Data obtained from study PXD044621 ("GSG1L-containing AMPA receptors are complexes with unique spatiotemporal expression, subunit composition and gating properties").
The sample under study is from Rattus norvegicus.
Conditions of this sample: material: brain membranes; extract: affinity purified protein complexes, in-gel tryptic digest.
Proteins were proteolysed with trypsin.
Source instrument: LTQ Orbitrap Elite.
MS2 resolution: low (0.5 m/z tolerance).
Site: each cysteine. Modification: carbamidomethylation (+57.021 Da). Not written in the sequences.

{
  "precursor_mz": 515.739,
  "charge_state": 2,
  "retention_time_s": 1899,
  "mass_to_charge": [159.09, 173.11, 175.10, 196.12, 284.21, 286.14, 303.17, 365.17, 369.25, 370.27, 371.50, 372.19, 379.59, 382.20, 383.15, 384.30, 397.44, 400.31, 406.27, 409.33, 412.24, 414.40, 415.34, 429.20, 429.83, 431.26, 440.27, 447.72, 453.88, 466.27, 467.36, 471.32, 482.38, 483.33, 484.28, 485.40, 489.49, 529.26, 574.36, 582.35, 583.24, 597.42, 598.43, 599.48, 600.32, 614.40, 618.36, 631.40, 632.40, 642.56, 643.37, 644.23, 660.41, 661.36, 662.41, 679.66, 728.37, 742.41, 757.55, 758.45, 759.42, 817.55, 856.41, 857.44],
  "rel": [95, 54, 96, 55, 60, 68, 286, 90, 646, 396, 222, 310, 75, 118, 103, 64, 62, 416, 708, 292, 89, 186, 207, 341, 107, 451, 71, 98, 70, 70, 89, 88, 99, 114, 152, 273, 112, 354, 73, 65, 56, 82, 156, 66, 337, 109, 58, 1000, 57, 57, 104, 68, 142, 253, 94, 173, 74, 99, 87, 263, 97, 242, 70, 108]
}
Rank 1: [+27.9949]-ANWEAQQR
Reliability: 0.90
Mods: formylation on the N-terminus
Molecular formula: C43H63N15O15
Monoisotopic mass: 1029.4628 Da
Matched intensity: 41%
Fragment ions:
mz,ion
159.09,Imm-W
175.10,y1
196.12,b2-H2O
286.14,y2-NH3
303.17,y2
372.19,a3
382.20,b3-H2O
400.31,b3
409.33,y6²⁺
431.26,y3
466.27,y7²⁺
529.26,b4
582.35,b5-H2O
600.32,b5
614.40,y5-NH3
631.40,y5
632.40,y5 iso1
728.37,b6
817.55,y6
856.41,b7